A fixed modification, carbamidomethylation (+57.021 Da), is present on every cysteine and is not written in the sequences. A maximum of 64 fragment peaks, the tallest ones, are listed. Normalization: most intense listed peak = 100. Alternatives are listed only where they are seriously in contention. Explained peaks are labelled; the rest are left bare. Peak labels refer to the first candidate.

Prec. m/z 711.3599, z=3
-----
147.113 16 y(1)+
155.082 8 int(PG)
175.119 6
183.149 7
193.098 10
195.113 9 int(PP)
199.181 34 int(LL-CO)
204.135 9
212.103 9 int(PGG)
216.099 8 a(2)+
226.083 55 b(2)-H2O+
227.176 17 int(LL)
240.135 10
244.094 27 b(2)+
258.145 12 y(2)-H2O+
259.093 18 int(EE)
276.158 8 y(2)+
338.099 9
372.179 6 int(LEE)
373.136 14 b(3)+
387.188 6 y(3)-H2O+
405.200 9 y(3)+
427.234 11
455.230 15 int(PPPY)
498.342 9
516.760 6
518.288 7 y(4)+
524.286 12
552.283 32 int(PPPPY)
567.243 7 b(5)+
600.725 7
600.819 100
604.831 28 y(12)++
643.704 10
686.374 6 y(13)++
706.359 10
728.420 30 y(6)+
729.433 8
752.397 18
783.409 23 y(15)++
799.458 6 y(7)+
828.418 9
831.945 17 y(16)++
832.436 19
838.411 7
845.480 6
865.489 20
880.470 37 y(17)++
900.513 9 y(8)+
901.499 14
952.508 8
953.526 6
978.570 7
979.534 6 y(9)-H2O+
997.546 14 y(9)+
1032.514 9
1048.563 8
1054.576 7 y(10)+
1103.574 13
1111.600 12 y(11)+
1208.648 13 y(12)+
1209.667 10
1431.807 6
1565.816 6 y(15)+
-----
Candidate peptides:
1) [Acetyl]-SNEPPPPYPGGPTAPLLEEK (99%)
Modified residues: acetylation on the N-terminus; Elemental formula: C97H146N22O32; Error: +4.9 ppm; Share of listed intensity explained: 58%; Backbone bonds with an ion: 16 of 19; From protein: Cell death-inducing p53-target protein 1 (Cdip1, Q9DB75); Location: 2-21; Measured neutral mass: 2131.058 Da; Residues whose order the peaks leave open: S1-N2, P15-L16

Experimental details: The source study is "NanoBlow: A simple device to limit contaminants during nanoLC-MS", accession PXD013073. Sample organism: Mus musculus. Proteins were proteolysed with trypsin. Acquisition details: instrument Q Exactive, fragmentation HCD.